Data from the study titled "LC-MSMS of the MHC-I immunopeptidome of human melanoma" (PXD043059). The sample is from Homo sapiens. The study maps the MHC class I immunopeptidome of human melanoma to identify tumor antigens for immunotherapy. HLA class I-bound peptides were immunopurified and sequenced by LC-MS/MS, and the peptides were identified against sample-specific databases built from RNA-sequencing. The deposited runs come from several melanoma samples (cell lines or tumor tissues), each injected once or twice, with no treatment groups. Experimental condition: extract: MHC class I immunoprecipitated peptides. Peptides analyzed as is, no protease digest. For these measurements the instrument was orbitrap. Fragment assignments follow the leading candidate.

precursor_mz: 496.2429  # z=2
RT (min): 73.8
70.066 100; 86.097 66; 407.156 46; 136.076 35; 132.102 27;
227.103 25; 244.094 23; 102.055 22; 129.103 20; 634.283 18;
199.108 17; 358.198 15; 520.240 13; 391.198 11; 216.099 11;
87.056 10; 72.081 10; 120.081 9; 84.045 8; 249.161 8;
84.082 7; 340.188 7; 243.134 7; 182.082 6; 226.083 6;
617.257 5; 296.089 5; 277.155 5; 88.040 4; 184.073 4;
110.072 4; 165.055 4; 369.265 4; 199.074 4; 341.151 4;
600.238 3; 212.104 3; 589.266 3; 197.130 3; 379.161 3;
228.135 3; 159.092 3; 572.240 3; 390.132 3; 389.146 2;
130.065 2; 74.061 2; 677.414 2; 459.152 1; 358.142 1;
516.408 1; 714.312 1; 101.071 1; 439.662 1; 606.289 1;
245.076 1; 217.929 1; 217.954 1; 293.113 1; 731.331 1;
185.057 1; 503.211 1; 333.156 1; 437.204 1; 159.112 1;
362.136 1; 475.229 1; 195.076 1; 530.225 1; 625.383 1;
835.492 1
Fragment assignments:
ion	m/z
y1+ +L	132.102
y3+ +PE	358.198
b2+ +NE	244.094
b3+ +Y	407.156
b4+ +L	520.240
b5+ +N	634.283
b6+ +P	731.331
y2-H2O+	243.134
y3-H2O+	340.188
b2-H2O+	226.083
b3-H2O+	389.146
b3-NH3+	390.132
b4-NH3+	503.211
b5-NH3+	617.257
b6-NH3+	714.312
a1+	87.056
a2+	216.099
a3+	379.161
a5+	606.289
int(PE-CO)	199.108
int(NP)	212.104
int(PE)	227.103
int(LN)	228.135
int(YL-CO)	249.161
int(YL)	277.155
int(EY)	293.113
int(YLN)	391.198
P immonium	70.066
E-H2O immonium	84.045
L/I immonium	86.097
E immonium	102.055
Y immonium	136.076
Rank 1: NEYLNPEL
Match probability: 99%
PTMs: none | Formula: C44H66N10O16 | Monoisotopic mass: 990.4658 Da | Intensity explained: 80% | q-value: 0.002 | From protein: Histone chaperone ASF1B (ASF1B, Q9NVP2) | Position in protein: 115-122 | Organism: Homo sapiens | Measured neutral mass: 990.471 Da | Residues the ladder does not order: N1-E2